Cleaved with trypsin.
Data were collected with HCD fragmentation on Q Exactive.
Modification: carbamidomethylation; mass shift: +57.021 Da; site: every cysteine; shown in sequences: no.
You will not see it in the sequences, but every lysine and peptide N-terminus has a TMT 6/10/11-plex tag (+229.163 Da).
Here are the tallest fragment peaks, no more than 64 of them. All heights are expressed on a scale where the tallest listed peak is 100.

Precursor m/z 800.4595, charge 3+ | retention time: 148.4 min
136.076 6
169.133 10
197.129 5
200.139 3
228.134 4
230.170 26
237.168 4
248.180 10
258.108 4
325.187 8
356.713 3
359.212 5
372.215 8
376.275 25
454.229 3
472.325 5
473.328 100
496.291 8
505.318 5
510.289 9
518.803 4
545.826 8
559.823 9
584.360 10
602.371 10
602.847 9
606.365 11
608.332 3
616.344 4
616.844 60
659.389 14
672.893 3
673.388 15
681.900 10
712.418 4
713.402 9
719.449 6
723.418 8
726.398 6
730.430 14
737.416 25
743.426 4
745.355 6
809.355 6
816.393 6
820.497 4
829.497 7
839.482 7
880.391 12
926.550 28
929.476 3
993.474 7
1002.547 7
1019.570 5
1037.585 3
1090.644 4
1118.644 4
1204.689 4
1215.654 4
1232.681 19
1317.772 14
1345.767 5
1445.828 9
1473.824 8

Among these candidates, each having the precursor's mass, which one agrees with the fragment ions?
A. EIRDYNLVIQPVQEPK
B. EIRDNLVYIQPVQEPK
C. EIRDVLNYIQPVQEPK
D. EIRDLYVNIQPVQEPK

Select D (EIRDLYVNIQPVQEPK). How many b and y ions does each candidate match? 17 for A, 17 for B, 17 for C and 20 for D.

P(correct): 0.99
Ions assigned:
136.076,Y immonium
169.133,int. PV-CO
197.129,int. PV
200.139,int. NI-CO
228.134,int. NI
230.170,intact tag
237.168,y2^2
258.108,int. QE
325.187,int. QPV
356.713,y4-H2O^2
359.212,b1
372.215,b4^2
376.275,y1
454.229,int. PVQE
473.328,y2
510.289,b6^2
518.803,y7-H2O^2
559.823,b7^2
584.360,y3-H2O
602.371,y3
608.332,b8-NH3^2
616.844,b8^2
673.388,b9^2
681.900,y10-H2O^2
712.418,y4-H2O
713.402,y4-NH3
726.398,b4-NH3
730.430,y4
737.416,b10^2
743.426,b4
829.497,y5
839.482,b5-NH3
926.550,y6
1002.547,b6-NH3
1019.570,b6
1037.585,y7-NH3
1090.644,a7
1118.644,b7
1204.689,a8
1215.654,b8-NH3
1232.681,b8
1317.772,a9
1345.767,b9
1445.828,a10
1473.824,b10